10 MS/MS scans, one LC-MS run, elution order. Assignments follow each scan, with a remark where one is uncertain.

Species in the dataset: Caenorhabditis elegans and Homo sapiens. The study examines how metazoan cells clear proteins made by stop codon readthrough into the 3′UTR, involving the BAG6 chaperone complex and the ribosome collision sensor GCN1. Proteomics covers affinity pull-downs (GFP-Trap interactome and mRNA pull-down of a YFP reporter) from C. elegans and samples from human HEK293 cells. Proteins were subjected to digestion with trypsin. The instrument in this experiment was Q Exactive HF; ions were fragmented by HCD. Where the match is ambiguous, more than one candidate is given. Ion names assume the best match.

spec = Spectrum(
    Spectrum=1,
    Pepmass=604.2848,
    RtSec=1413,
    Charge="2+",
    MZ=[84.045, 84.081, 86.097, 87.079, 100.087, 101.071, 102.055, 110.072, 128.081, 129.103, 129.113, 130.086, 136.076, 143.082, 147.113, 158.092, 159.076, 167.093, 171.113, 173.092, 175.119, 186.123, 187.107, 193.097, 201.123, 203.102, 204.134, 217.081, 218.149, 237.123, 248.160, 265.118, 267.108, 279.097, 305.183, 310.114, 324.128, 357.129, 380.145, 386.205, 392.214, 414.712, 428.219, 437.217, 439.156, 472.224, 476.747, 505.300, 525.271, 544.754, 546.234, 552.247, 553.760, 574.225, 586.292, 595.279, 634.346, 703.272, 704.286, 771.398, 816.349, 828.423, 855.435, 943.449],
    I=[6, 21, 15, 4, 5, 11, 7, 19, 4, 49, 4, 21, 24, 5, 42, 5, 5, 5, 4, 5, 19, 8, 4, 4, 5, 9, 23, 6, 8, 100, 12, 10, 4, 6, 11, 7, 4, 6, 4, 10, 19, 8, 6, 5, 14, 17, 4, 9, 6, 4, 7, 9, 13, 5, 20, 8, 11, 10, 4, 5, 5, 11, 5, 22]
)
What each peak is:
147.113 → y1
204.134 → y2
305.183 → y3
392.214 → y4
505.300 → y5
634.346 → y6
771.398 → y7
386.205 → y7 2+
828.423 → y8
414.712 → y8 2+
943.449 → y9
472.224 → y9 2+
553.760 → y10 2+
265.118 → b2
380.145 → b3
574.225 → b5
703.272 → b6
816.349 → b7
129.103 → y1-H2O
130.086 → y1-NH3
186.123 → y2-H2O
187.107 → y2-NH3
544.754 → y10-H2O 2+
237.123 → a2
546.234 → a5
595.279 → precursor-H2O 2+
159.076 → int(TG)
201.123 → int(IS)
267.108 → int(HE)
279.097 → int(YD)
310.114 → int(DGH)
324.128 → int(GHE)
437.217 → int(GHEI)
439.156 → int(DGHE)
84.045 → Imm-E-H2O
84.081 → Imm-K-NH3
86.097 → Imm-L/I
102.055 → Imm-E
110.072 → Imm-H
136.076 → Imm-Y
Best hit: TYDGHEISTGK
P(correct): 99%
Matched intensity: 77%
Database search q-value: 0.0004
Observed mass: 1206.555 Da
Stretches of unproven order: none

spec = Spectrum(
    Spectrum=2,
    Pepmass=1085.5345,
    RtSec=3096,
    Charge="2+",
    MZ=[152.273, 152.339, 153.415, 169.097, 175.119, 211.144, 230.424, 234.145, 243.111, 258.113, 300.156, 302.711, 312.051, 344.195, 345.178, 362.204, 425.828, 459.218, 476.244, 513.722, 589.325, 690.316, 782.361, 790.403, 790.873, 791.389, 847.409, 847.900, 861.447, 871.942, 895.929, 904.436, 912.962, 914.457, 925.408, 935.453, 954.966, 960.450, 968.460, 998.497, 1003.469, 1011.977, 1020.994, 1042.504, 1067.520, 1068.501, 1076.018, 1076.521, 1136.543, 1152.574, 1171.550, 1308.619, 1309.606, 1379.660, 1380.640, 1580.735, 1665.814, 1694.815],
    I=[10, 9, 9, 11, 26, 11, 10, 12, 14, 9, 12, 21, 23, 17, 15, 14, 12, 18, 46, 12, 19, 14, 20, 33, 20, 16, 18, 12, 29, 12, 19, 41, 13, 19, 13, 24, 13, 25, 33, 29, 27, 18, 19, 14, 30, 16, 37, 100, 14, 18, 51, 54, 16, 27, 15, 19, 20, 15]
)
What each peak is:
234.145 → y2
362.204 → y3
476.244 → y4
589.325 → y5
790.403 → y7
861.447 → y8
998.497 → y9
935.453 → y16 2+
300.156 → b3
914.457 → b8
1042.504 → b9
1171.550 → b10
1308.619 → b11
1379.660 → b12
1580.735 → b14
790.873 → b14 2+
847.409 → b15 2+
904.436 → b16 2+
968.460 → b17 2+
1011.977 → b18 2+
344.195 → y3-H2O
345.178 → y3-NH3
459.218 → y4-NH3
782.361 → b14-NH3 2+
895.929 → b16-NH3 2+
1003.469 → b18-NH3 2+
1076.018 → precursor-H2O 2+
1076.521 → precursor-NH3 2+
243.111 → int(NQ)
Best hit: LADELRSEQEHASNLNQSK via the M+1 peak
P(correct): 99%
Matched intensity: 64%
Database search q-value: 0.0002
Observed mass: 2169.054 Da (M+1 peak)
Stretches of unproven order: L1-D3, E4-E8, S13-N14

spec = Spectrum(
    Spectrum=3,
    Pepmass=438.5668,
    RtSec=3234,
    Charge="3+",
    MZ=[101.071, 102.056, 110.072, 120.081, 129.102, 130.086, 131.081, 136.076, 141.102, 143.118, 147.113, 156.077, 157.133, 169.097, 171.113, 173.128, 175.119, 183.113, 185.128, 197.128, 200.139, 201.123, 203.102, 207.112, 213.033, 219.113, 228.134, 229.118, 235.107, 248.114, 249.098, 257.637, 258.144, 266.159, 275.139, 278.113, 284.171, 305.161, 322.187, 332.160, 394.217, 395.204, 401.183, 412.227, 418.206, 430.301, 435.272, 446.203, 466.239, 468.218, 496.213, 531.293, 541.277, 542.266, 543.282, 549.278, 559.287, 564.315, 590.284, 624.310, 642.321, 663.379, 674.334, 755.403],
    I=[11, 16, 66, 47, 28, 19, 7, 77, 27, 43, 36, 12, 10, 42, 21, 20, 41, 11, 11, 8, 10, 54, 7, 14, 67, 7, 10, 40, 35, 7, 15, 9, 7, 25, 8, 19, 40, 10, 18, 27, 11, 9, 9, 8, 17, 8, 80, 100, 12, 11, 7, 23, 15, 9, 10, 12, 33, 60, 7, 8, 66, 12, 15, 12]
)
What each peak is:
147.113 → y1
284.171 → y2
412.227 → y3
541.277 → y4
642.321 → y5
755.403 → y6
169.097 → b2
332.160 → b3
446.203 → b4
559.287 → b5
129.102 → y1-H2O
130.086 → y1-NH3
266.159 → y2-H2O
394.217 → y3-H2O
395.204 → y3-NH3
624.310 → y5-H2O
542.266 → b5-NH3
141.102 → a2
418.206 → a4
531.293 → a5
496.213 → int(TEQH)
101.071 → Imm-Q
102.056 → Imm-E
110.072 → Imm-H
136.076 → Imm-Y
Best hit: PAYNIITEQHK
P(correct): 99%
Matched intensity: 48%
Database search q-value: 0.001
Observed mass: 1312.679 Da
Stretches of unproven order: P1-A2

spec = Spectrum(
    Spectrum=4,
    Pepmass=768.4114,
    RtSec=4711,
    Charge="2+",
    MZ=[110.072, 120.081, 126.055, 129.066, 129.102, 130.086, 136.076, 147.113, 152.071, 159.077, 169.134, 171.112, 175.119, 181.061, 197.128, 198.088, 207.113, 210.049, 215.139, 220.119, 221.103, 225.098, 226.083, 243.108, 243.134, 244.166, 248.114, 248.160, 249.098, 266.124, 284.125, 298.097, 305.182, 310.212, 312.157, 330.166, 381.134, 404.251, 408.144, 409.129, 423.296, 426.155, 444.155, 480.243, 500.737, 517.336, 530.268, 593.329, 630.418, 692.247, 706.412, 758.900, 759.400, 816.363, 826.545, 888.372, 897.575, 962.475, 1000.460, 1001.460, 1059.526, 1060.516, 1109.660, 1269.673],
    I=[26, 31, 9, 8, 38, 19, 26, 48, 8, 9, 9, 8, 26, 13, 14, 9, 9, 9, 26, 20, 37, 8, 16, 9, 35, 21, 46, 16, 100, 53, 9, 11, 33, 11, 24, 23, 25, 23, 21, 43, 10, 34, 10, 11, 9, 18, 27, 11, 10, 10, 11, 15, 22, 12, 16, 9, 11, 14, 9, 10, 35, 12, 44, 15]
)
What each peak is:
147.113 → y1
248.160 → y2
305.182 → y3
404.251 → y4
517.336 → y5
630.418 → y6
826.545 → y8
897.575 → y9
1109.660 → y11
1269.673 → y12
266.124 → b2
426.155 → b3
129.102 → y1-H2O
130.086 → y1-NH3
248.114 → b2-H2O
249.098 → b2-NH3
408.144 → b3-H2O
409.129 → b3-NH3
692.247 → b6-NH3
888.372 → b8-NH3
1000.460 → b9-H2O
1001.460 → b9-NH3
500.737 → b9-H2O 2+
758.900 → precursor-H2O 2+
759.400 → precursor-NH3 2+
159.077 → int(GT)
169.134 → int(PV-CO)
197.128 → int(PV)
284.125 → int(PDA)
298.097 → int(HC[Carbamidomethyl])
310.212 → int(PVI)
423.296 → int(PVIL)
444.155 → int(C[Carbamidomethyl]PDA)
480.243 → int(PDAPV)
593.329 → int(PDAPVI)
110.072 → Imm-H
Best hit: QHC[Carbamidomethyl]PDAPVILVGTK via the M+1 peak
P(correct): 99%
Matched intensity: 61%
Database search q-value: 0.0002
Observed mass: 1534.808 Da (M+1 peak)
Stretches of unproven order: Q1-H2, P4-D5, P7-V8

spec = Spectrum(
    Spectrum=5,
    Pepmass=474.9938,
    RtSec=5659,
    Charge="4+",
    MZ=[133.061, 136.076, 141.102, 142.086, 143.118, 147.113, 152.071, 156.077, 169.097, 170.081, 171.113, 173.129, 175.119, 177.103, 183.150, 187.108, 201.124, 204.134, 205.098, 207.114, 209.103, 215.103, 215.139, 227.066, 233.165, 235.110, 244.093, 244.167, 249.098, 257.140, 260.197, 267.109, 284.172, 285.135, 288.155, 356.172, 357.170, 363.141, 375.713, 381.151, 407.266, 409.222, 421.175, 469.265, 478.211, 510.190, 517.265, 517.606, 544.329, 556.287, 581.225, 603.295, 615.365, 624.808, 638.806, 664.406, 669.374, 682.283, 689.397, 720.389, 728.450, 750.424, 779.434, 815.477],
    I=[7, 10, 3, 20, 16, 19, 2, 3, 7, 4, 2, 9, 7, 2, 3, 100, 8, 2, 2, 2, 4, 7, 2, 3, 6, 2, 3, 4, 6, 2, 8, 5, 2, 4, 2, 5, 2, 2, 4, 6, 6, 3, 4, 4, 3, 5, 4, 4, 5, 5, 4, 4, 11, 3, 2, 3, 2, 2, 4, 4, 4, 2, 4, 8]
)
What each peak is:
147.113 → y1
260.197 → y2
407.266 → y3
204.134 → y3 2+
544.329 → y4
615.365 → y5
728.450 → y6
815.477 → y7
720.389 → y12 2+
215.103 → b2
187.108 → a2
173.129 → int(SI-CO)
201.124 → int(SI)
209.103 → int(AH)
244.093 → int(DQ)
249.098 → int(HE-H2O)
257.140 → int(HF-CO)
267.109 → int(HE)
285.135 → int(HF)
288.155 → int(TK[Carboxymethyl])
356.172 → int(AHF)
381.151 → int(DQH)
409.222 → int(SIAH)
Best hit: DVDQHEATK[Carboxymethyl]SIAHFLK
P(correct): 70%
Observed mass: 1895.946 Da

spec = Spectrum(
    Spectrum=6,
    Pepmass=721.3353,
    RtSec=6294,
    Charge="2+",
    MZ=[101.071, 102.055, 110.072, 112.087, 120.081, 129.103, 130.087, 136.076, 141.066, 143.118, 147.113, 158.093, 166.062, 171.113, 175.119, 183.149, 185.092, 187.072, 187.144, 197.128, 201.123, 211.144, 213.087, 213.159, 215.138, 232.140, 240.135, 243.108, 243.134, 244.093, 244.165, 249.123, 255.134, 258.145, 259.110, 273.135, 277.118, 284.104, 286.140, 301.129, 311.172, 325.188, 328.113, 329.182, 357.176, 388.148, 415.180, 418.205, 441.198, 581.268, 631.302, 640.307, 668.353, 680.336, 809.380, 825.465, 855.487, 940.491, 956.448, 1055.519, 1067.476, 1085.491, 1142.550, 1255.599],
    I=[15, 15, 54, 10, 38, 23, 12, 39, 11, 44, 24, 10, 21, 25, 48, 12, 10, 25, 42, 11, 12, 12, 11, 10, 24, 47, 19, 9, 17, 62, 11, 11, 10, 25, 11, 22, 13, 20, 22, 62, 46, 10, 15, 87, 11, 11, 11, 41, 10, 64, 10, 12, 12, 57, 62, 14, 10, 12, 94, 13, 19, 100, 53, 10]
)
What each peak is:
175.119 → y1
232.140 → y2
418.205 → y4
581.268 → y5
680.336 → y6
809.380 → y7
956.448 → y8
1085.491 → y9
1255.599 → y11
187.072 → b2
244.093 → b3
357.176 → b4
158.093 → y1-NH3
1067.476 → y9-H2O
329.182 → a4
143.118 → int(GI-CO)
171.113 → int(GI)
215.138 → int(IE-CO)
243.134 → int(IE)
249.123 → int(EF-CO)
259.110 → int(EF-H2O)
277.118 → int(EF)
286.140 → int(N[Deamidated]GI)
415.180 → int(N[Deamidated]GIE)
102.055 → Imm-E
112.087 → Imm-R-NH3
120.081 → Imm-F
136.076 → Imm-Y
Best hit: AN[Deamidated]GIEFEVYGEGR
P(correct): 98%
Matched intensity: 60%
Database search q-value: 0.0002
Observed mass: 1440.656 Da
Stretches of unproven order: A1-N2, G10-E11

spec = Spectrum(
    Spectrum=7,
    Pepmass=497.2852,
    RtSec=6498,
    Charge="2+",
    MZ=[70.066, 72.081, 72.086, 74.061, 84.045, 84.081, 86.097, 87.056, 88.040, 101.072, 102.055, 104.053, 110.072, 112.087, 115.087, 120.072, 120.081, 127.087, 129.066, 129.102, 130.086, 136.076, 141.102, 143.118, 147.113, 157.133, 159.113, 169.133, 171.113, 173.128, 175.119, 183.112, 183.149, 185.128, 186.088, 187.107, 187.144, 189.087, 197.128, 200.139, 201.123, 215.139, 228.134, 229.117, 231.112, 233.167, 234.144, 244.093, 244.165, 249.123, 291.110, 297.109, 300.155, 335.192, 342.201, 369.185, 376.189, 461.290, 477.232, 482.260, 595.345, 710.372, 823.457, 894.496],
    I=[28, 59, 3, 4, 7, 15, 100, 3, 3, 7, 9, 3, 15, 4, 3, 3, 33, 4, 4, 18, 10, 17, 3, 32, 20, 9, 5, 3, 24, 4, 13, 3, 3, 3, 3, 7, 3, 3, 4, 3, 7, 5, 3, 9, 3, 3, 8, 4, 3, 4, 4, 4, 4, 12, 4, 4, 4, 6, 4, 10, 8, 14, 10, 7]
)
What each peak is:
147.113 → y1
234.144 → y2
335.192 → y3
482.260 → y4
595.345 → y5
710.372 → y6
823.457 → y7
894.496 → y8
171.113 → b2
129.102 → y1-H2O
130.086 → y1-NH3
143.118 → a2
157.133 → int(AI-CO)
185.128 → int(AI)
189.087 → int(TS)
201.123 → int(ID-CO)
229.117 → int(ID)
231.112 → int(FT-H2O)
249.123 → int(FT)
300.155 → int(AID)
342.201 → int(IDI)
376.189 → int(DIF)
477.232 → int(DIFT)
72.081 → Imm-V
74.061 → Imm-T
84.081 → Imm-K-NH3
86.097 → Imm-L/I
88.040 → Imm-D
120.081 → Imm-F
Best hit: VAIDIFTSK
P(correct): 99%
Matched intensity: 69%
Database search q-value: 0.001
Observed mass: 992.556 Da
Stretches of unproven order: none

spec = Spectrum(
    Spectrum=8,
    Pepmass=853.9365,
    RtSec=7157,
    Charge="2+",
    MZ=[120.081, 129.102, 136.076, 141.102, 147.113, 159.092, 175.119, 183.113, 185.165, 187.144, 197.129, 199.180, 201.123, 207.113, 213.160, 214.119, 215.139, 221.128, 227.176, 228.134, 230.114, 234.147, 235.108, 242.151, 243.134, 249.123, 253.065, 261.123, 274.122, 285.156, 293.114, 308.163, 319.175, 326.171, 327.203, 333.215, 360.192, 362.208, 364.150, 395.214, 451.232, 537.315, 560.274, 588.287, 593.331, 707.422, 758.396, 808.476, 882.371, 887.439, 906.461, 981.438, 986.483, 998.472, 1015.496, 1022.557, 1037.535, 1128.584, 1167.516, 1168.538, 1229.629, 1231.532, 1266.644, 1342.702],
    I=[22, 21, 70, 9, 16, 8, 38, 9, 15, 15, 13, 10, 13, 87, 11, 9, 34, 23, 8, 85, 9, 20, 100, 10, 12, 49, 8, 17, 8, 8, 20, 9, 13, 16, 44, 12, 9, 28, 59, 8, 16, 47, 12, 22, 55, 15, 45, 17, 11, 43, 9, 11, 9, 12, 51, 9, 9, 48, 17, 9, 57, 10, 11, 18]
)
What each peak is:
175.119 → y1
451.232 → y3
588.287 → y4
758.396 → y6
887.439 → y7
1015.496 → y8
1128.584 → y9
1229.629 → y10
1342.702 → y11
235.108 → b2
364.150 → b3
998.472 → y8-NH3
560.274 → b5-H2O
207.113 → a2
187.144 → int(LT-CO)
197.129 → int(LT-H2O)
215.139 → int(LT)
242.151 → int(LQ)
243.134 → int(EL)
293.114 → int(YE)
120.081 → Imm-F
136.076 → Imm-Y
Best hit: AYELTLQEGLHFER via the M+1 peak
P(correct): 99%
Matched intensity: 52%
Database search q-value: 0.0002
Observed mass: 1705.858 Da (M+1 peak)
Stretches of unproven order: A1-Y2, G9-L10, F12-E13

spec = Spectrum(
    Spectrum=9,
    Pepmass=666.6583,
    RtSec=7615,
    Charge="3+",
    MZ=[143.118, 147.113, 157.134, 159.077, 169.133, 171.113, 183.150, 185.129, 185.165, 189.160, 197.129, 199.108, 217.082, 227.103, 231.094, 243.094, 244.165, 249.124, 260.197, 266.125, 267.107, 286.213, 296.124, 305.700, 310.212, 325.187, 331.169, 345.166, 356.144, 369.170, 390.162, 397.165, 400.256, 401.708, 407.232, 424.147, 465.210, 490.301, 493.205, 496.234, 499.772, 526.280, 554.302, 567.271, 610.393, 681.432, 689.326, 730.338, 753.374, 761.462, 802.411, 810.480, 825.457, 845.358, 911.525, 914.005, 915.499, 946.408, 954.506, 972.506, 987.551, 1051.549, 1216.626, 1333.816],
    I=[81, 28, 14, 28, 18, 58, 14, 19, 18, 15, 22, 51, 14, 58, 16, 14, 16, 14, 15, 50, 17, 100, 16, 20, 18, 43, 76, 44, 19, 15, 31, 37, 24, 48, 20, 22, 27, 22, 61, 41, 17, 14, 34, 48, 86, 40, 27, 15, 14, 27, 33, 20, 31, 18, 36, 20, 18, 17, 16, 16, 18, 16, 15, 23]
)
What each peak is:
147.113 → y1
260.197 → y2
407.232 → y3
554.302 → y4
825.457 → y7
954.506 → y8
1051.549 → y9
526.280 → y9 2+
266.125 → b3
397.165 → b4
496.234 → b5
567.271 → b6
730.338 → b7
845.358 → b8
946.408 → b9
490.301 → y4-CH4SO
987.551 → y9-CH4SO
369.170 → a4
Best hit: AGHMVAYDTPESAIFM[Oxidation]LK via the M+1 peak
P(correct): 99%
Matched intensity: 24%
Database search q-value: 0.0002
Observed mass: 1996.953 Da (M+1 peak)
Stretches of unproven order: A1-H3, S12-I14

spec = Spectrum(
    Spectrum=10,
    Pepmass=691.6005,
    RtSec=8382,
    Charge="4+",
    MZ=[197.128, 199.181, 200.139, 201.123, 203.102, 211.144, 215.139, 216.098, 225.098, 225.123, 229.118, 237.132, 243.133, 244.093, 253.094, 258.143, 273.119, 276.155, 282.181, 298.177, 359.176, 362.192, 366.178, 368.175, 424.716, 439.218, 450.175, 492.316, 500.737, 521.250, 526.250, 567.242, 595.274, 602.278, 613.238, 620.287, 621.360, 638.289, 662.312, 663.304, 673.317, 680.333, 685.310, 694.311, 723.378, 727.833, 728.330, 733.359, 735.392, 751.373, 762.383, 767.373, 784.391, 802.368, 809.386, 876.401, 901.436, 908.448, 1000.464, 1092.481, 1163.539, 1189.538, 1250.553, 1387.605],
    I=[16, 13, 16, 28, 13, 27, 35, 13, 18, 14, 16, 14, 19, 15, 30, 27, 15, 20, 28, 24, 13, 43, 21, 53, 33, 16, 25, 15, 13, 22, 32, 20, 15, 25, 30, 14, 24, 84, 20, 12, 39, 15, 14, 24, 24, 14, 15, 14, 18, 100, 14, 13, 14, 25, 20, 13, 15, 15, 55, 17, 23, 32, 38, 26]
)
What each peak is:
276.155 → y2
439.218 → y3
526.250 → y4
673.317 → y5
802.368 → y6
1000.464 → y8
500.737 → y8 2+
1250.553 → y10
1387.605 → y11
694.311 → y11 2+
901.436 → y15 2+
273.119 → b3
638.289 → b6
751.373 → b7
424.716 → b8 2+
258.143 → y2-H2O
685.310 → y11-H2O 2+
733.359 → b7-H2O
723.378 → a7
197.128 → int(LT-H2O)
201.123 → int(DI-CO)
203.102 → int(TT)
211.144 → int(IP)
215.139 → int(LT)
225.098 → int(HS)
229.118 → int(DI)
253.094 → int(HD)
366.178 → int(IHD)
Best hit: ASNIHDIPLTTLVHSYPTEFSYEK via the M+1 peak
P(correct): 99%
Matched intensity: 54%
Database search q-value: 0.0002
Observed mass: 2762.373 Da (M+1 peak)
Stretches of unproven order: A1-N3, I4-D6, T10-V13, S15-Y16, P17-T18, E23-K24